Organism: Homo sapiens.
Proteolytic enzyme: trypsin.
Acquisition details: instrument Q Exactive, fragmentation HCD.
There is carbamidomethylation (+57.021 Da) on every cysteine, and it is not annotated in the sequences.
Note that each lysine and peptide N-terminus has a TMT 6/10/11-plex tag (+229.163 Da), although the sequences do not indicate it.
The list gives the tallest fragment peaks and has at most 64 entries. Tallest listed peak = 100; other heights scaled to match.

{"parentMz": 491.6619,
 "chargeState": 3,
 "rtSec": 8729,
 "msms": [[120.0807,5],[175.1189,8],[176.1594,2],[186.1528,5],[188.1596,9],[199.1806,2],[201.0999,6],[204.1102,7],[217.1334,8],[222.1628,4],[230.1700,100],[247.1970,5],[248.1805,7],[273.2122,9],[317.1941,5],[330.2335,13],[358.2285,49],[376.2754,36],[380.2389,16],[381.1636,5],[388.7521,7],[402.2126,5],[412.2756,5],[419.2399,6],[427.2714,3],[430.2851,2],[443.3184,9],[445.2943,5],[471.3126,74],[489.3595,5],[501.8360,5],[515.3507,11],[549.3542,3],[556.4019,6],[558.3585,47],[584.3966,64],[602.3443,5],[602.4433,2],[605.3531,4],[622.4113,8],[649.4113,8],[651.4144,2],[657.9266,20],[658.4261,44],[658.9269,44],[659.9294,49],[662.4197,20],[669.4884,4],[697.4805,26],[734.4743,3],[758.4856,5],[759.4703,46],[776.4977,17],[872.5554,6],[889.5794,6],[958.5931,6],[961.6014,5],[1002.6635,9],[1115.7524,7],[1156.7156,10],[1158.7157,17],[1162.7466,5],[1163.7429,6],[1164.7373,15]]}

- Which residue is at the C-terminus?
  K (lysine).

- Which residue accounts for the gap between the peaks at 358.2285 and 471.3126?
  The distance between the peaks is 113.0841, which fits the residue mass of leucine or isoleucine (L/I), 113.0841.

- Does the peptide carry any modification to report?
  Nope.

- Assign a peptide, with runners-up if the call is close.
  - QILLPFRK	very high, 98%

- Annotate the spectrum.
  y1+ 376.2754; y4+ 776.4977; y4++ 388.7521; y5+ 889.5794; y5++ 445.2943; y6+ 1002.6635; y6++ 501.8360; y7+ 1115.7524; b1+ 358.2285; b2+ 471.3126; b3+ 584.3966; b4+ 697.4805; b7++ 549.3542; y2-NH3+ 515.3507; y3-NH3+ 662.4197; y4-H2O+ 758.4856; y4-NH3+ 759.4703; y4-NH3++ 380.2389; y5-NH3+ 872.5554; a1+ 330.2335; a2+ 443.3184; a3+ 556.4019; a4+ 669.4884; imm F 120.0807; tag ion 230.1700

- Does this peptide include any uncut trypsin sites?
  Yes, 1; the enzyme did not cut after R7.

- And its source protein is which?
  2-oxoglutarate dehydrogenase-like, mitochondrial (OGDHL, Q9ULD0), residues 831 to 838; number of other genes with the same peptide: 1.

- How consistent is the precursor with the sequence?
  Computed m/z 491.6621, giving -0.4 ppm error.

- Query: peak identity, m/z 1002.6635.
  Ion: y6+. m/z: 1002.6635. Corresponds to the last 6 residues (LLPFRK), charge 1+.